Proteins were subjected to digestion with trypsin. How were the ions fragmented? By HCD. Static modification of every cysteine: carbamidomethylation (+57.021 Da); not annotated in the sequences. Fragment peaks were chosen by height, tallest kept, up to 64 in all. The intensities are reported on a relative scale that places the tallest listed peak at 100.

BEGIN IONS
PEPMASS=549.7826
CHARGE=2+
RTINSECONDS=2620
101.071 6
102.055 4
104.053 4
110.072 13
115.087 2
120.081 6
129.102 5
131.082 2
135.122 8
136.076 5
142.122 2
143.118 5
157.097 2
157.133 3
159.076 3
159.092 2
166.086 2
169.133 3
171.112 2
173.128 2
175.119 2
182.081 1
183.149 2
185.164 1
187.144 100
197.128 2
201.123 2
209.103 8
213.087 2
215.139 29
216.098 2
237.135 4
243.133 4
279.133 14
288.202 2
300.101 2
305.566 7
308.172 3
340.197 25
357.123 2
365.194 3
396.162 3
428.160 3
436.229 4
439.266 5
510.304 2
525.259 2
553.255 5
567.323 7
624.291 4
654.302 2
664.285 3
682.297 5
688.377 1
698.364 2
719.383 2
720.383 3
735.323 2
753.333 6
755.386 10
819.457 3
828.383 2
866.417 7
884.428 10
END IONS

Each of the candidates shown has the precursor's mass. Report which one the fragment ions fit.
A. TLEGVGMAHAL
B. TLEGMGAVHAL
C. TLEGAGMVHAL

It's B: TLEGMGAVHAL.

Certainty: near certain, 99%
Annotated peaks: 187.14 -> a2; 215.14 -> b2; 340.20 -> y3; 110.07 -> imm H; 884.43 -> y9; 755.39 -> y8; 209.10 -> internal HA; 567.32 -> y6; 866.42 -> y9-H2O; 143.12 -> internal AV-CO; 439.27 -> y4; 102.06 -> imm E; 104.05 -> imm M; 243.13 -> internal LE; 237.14 -> internal VH; 365.19 -> internal GAVH; 308.17 -> internal AVH; 197.13 -> b2-H2O; 510.30 -> y5; 698.36 -> y7; 171.11 -> internal AV